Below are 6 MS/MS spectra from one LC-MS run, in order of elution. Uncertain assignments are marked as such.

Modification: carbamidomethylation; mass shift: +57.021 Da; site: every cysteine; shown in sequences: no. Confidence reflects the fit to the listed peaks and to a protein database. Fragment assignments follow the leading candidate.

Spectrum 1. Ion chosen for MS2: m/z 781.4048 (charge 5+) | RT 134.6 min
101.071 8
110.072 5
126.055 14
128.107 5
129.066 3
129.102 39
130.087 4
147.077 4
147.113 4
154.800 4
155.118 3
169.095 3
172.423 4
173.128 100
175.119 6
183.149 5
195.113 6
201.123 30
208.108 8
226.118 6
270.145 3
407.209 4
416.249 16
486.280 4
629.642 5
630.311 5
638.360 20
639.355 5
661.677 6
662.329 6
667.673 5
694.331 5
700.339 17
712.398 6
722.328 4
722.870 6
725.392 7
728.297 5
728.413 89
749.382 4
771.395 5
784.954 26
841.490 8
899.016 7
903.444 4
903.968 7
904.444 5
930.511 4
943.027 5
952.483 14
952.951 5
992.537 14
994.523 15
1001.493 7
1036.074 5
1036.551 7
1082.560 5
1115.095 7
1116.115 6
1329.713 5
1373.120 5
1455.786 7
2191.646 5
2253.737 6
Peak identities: 101.071 is Imm-Q | 110.072 is Imm-H | 129.066 is internal AG | 129.102 is y1-H2O | 130.087 is y1-NH3 | 147.113 is y1 | 169.095 is internal PA | 173.128 is a2 | 195.113 is internal PP | 201.123 is b2 | 226.118 is internal PAG | 270.145 is b3-H2O | 416.249 is y4 | 712.398 is y8 | 728.413 is y14^2+ | 784.954 is y15^2+ | 841.490 is y16^2+ | 1036.074 is y20^2+ | 1115.095 is y22^2+ | 1329.713 is y27^2+
Sequence: TVSSPPTS(ph)PRPGSAATVSASTSNIIPPRHQKPAGAPATK picked at isotope +1
Posterior probability: 35%
Competing matches: TVSS(ph)PPTSPRPGSAATVSASTSNIIPPRHQKPAGAPATK picked at isotope +1 - 30%; TVS(ph)SPPTSPRPGSAATVSASTSNIIPPRHQKPAGAPATK picked at isotope +1 - 15%; TVSSPPTSPRPGS(ph)AATVSASTSNIIPPRHQKPAGAPATK picked at isotope +1 - 5%
The fragments leave the site open.

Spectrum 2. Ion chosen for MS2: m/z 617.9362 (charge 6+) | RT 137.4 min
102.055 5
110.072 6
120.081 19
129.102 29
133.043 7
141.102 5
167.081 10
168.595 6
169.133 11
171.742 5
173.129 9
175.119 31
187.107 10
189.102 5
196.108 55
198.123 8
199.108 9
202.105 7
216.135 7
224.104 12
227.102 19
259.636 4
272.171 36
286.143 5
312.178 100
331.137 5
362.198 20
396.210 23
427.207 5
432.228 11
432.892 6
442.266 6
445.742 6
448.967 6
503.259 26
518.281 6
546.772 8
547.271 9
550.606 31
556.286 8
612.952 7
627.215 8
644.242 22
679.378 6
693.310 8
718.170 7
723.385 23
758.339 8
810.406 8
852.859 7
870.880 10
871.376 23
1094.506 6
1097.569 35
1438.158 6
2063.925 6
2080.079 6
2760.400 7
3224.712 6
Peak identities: 102.055 is Imm-E | 110.072 is Imm-H | 120.081 is Imm-F | 133.043 is Imm-C(cam) | 175.119 is y1 | 198.123 is b2-H2O | 199.108 is b2-NH3 | 216.135 is b2 | 312.178 is y2 | 362.198 is y6^2+ | 427.207 is y3 | 432.228 is b4-H3PO4 | 547.271 is y10-H2O^2+ | 556.286 is y10^2+ | 627.215 is b5-NH3 | 644.242 is b5 | 693.310 is y13^2+ | 723.385 is y6 | 870.880 is y16^2+ | 871.376 is y16^2+ isotope | 1094.506 is y10-NH3
Sequence: KSS(ph)FNVSDVARPEAAGS(ph)PPEEGGCTEGTPAKDHR picked at isotope +2
Posterior probability: 60%
Competing matches: KSS(ph)FNVS(ph)DVARPEAAGSPPEEGGCTEGTPAKDHR picked at isotope +2 - 20%; KS(ph)SFNVSDVARPEAAGS(ph)PPEEGGCTEGTPAKDHR picked at isotope +2 - 5%
The fragments leave the site open.

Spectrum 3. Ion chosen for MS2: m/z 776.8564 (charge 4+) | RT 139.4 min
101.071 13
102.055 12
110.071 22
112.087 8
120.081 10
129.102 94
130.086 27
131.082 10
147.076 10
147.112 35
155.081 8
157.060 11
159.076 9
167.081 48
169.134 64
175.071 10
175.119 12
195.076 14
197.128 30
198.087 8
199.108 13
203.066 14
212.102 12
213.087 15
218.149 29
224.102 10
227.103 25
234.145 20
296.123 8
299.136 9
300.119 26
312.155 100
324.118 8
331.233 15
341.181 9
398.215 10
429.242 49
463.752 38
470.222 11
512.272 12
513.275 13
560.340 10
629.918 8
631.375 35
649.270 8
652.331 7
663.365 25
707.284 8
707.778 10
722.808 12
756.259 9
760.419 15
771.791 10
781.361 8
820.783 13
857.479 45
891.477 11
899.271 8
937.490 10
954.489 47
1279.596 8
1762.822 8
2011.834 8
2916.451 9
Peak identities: 101.071 is Imm-Q | 102.055 is Imm-E | 129.102 is y1-H2O | 130.086 is y1-NH3 | 147.112 is y1 | 175.071 is a2 | 203.066 is b2 | 218.149 is y2 | 300.119 is b3 | 312.155 is internal DPV | 331.233 is y3 | 341.181 is internal PDK | 429.242 is y8^2+ | 463.752 is y9-H3PO4^2+ | 470.222 is internal PDKE | 512.272 is y10-H3PO4^2+ | 560.340 is y5 | 631.375 is y6 | 652.331 is internal PVDPDK | 760.419 is y7 | 857.479 is y8
Sequence: SDPVDPDKEPEKEDVSASGPS(ph)PEATQLAK picked at isotope +1
Posterior probability: 70%
Competing matches: SDPVDPDKEPEKEDVS(ph)ASGPSPEATQLAK picked at isotope +1 - 10%; SDPVDPDKEPEKEDVSAS(ph)GPSPEATQLAK picked at isotope +1 - 10%
The fragments leave the site open.

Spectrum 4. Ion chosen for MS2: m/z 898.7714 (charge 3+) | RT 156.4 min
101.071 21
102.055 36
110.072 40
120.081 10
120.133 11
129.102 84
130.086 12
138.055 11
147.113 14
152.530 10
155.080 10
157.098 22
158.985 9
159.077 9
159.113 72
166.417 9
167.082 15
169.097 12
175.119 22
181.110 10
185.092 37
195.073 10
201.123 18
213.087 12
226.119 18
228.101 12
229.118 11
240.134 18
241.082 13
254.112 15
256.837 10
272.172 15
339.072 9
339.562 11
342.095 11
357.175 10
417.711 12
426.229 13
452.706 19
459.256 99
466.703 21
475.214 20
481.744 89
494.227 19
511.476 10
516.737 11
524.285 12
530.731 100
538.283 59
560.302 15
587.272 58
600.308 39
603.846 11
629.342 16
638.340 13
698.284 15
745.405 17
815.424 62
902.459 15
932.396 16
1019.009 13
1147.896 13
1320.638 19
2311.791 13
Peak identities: 101.071 is Imm-Q | 110.072 is Imm-H | 120.081 is Imm-F | 129.102 is y1-H2O | 130.086 is y1-NH3 | 147.113 is y1 | 157.098 is internal SP-CO | 159.077 is internal SA | 167.082 is internal SP-H2O | 169.097 is b2-H3PO4 | 185.092 is internal SP | 201.123 is internal LS | 357.175 is b4-H3PO4 | 417.711 is b8-H3PO4^2+ | 459.256 is y4 | 466.703 is b8^2+ | 481.744 is b9-H3PO4^2+ | 530.731 is b9^2+ | 538.283 is b10-H3PO4^2+ | 560.302 is y5 | 587.272 is b10^2+ | 600.308 is b6-H3PO4 | 638.340 is b12-H3PO4^2+ | 698.284 is b6 | 815.424 is y8 | 902.459 is y9 | 932.396 is b8 | 1320.638 is y13
Sequence: S(ph)VSTRSPHQLLSPSSFSPSATPSQK picked at isotope +1
Posterior probability: 85%
Competing matches: SVSTRS(ph)PHQLLSPSSFSPSATPSQK picked at isotope +1 - 5%; SVS(ph)TRSPHQLLSPSSFSPSATPSQK picked at isotope +1 - 5%
The fragments leave the site open.

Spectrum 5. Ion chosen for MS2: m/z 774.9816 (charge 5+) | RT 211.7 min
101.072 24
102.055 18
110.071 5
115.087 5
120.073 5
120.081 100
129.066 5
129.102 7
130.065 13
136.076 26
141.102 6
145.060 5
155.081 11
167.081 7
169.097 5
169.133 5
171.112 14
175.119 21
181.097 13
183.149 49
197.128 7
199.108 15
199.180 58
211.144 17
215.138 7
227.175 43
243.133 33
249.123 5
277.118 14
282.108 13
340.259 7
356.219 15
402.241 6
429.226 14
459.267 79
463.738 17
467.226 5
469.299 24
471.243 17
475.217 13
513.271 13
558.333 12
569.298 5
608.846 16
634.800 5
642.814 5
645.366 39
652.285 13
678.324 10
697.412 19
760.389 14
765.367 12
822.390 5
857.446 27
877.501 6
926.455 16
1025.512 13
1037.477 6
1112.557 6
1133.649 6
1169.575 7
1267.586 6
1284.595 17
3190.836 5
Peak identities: 101.072 is Imm-Q | 102.055 is Imm-E | 110.071 is Imm-H | 120.081 is Imm-F | 145.060 is internal GS | 171.112 is internal LG | 175.119 is y1 | 181.097 is internal PT-H2O | 183.149 is internal PI-CO | 199.108 is internal PT | 199.180 is a2 | 211.144 is internal PI | 215.138 is internal LE-CO | 227.175 is b2 | 243.133 is internal LE | 249.123 is internal TF | 277.118 is internal FE | 340.259 is b3 | 356.219 is internal ILE | 402.241 is y4 | 429.226 is y9^2+ | 459.267 is y5 | 463.738 is y10-H3PO4^2+ | 469.299 is b4 | 471.243 is internal LELD | 475.217 is internal PTFE | 513.271 is y11-H3PO4^2+ | 558.333 is y6 | 645.366 is y7 | 652.285 is internal PTHMNA | 697.412 is b6 | 760.389 is y8 | 857.446 is y9 | 877.501 is b8-H2O | 1112.557 is y12-H3PO4
Sequence: LILELDPTFEPIPTHMNALGSQANGSVS(ph)PDSVGGGLR picked at isotope +1
Posterior probability: 90%

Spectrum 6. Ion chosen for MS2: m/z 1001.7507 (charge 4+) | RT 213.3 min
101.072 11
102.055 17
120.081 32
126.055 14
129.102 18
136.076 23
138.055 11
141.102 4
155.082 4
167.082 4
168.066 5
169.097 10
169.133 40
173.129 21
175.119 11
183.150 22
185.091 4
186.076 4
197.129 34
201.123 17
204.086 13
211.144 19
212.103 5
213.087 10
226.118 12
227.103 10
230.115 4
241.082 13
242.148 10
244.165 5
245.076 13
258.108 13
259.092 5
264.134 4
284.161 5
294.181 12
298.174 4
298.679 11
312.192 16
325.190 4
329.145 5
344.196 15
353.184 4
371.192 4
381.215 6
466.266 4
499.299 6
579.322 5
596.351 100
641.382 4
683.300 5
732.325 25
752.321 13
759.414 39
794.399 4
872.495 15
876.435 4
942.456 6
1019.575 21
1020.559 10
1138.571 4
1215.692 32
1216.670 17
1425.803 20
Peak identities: 101.072 is Imm-Q | 102.055 is Imm-E | 120.081 is Imm-F | 136.076 is Imm-Y | 141.102 is internal AP-CO | 167.082 is internal PS-H2O | 169.097 is internal AP | 169.133 is internal VP-CO | 173.129 is a2 | 175.119 is y1 | 183.150 is internal PL-CO | 185.091 is internal PS | 197.129 is internal VP | 201.123 is b2 | 211.144 is internal PL | 213.087 is internal DP | 230.115 is internal QE-CO | 242.148 is internal LQ | 258.108 is internal QE | 284.161 is internal PVS | 294.181 is internal PPV | 298.174 is b3 | 298.679 is y5^2+ | 312.192 is internal PLT | 325.190 is internal PVQ | 329.145 is internal QEA | 344.196 is internal PVF | 353.184 is internal PPSA | 371.192 is internal LQE | 466.266 is b5-H2O | 499.299 is y4 | 579.322 is y5-NH3 | 596.351 is y5 | 759.414 is y6 | 872.495 is y7 | 1019.575 is y8 | 1215.692 is y10
Sequence: TVPVSSNDT(ph)PPSALQEAAPLTSSMDPLPVFLYPPVQR picked at isotope +2
Posterior probability: 45%
Competing matches: TVPVS(ph)SNDTPPSALQEAAPLTSSMDPLPVFLYPPVQR picked at isotope +2 - 15%; TVPVSS(ph)NDTPPSALQEAAPLTSSMDPLPVFLYPPVQR picked at isotope +2 - 10%; TVPVSSNDTPPS(ph)ALQEAAPLTSSMDPLPVFLYPPVQR picked at isotope +2 - 10%
The fragments leave the site open.

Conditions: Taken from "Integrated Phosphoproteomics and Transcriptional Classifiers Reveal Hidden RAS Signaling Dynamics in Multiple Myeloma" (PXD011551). Species sampled: Homo sapiens. Conditions of this sample: health: multiple myeloma; strain: MM.1S; extract: phosphopeptide enrichment (Fe3+-IMAC). Proteins were cut into peptides with trypsin. Spectra were acquired by HCD fragmentation; the instrument was Q Exactive Plus.